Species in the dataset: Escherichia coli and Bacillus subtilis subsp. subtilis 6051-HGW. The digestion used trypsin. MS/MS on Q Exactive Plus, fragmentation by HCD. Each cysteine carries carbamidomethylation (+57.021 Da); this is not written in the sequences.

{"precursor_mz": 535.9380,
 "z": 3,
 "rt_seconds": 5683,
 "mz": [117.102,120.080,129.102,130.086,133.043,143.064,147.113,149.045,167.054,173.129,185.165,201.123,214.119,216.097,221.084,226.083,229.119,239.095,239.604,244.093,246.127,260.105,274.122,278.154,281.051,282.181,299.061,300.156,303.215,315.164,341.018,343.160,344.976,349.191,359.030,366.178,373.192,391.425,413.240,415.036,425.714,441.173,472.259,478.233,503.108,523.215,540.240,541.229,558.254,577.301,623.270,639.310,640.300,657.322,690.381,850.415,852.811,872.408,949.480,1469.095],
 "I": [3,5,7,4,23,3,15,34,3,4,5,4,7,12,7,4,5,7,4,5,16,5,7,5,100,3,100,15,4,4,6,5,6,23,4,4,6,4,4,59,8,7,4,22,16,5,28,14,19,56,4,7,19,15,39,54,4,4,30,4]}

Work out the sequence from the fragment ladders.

The neutral mass calculated from the precursor m/z 535.9380 and charge 3+ is 1604.792 Da.

Reading from the C-terminal end, the y series starts at water plus a proton (19.018):
y1 147.113: +128.095 = K
y2 278.154: +131.041 = M
y3 349.191: +71.037 = A
y4 478.233: +129.042 = E
y5 577.301: +99.068 = V
y6 690.381: +113.080 = L/I
y7 850.415: +160.034 = C(+57.02)
y8 949.480: +99.065 = V
Final y -> MH+: 656.32 = an unresolved gap

b ladder, starting at 1.007 for a proton, read from the N-terminus:
b2 214.119: +213.112 = tentatively G + R, or N + V, order unknown
b3 343.160: +129.041 = E
b5 558.254: +215.094 = tentatively N + T, or Q + S, order unknown
b6 657.322: +99.068 = V

Combined: [gap 213.112]E[gap 215.094]VVCLVEAMK. These steps give only the mass of each gap. Each L may be isoleucine.

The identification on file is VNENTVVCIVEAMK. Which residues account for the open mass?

VN accounts for the 213.112 gap (calc. 213.111).
NT accounts for the 215.094 gap (calc. 215.091).
Total: 1604.790 Da calculated, 1604.792 Da from the precursor.

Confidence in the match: firm, 99%
Fragment matches: 129.10 y1-H2O, 130.09 y1-NH3, 133.04 immonium C(cam), 147.11 y1, 173.13 internal TV-CO, 201.12 internal TV, 214.12 b2, 216.10 internal NT, 226.08 internal NE-H2O, 229.12 internal VE, 244.09 internal NE, 246.13 internal CI-CO, 260.11 internal VC, 274.12 internal CI, 278.15 y2, 300.16 internal VEA, 315.16 a3, 343.16 b3, 349.19 y3, 373.19 internal VCI, 413.24 internal IVEA, 425.71 y7(2+), 472.26 internal VVCI, 478.23 y4, 540.24 b5-H2O, 541.23 b5-NH3, 558.25 b5, 577.30 y5, 639.31 b6-H2O, 640.30 b6-NH3, 657.32 b6, 690.38 y6, 850.42 y7, 949.48 y8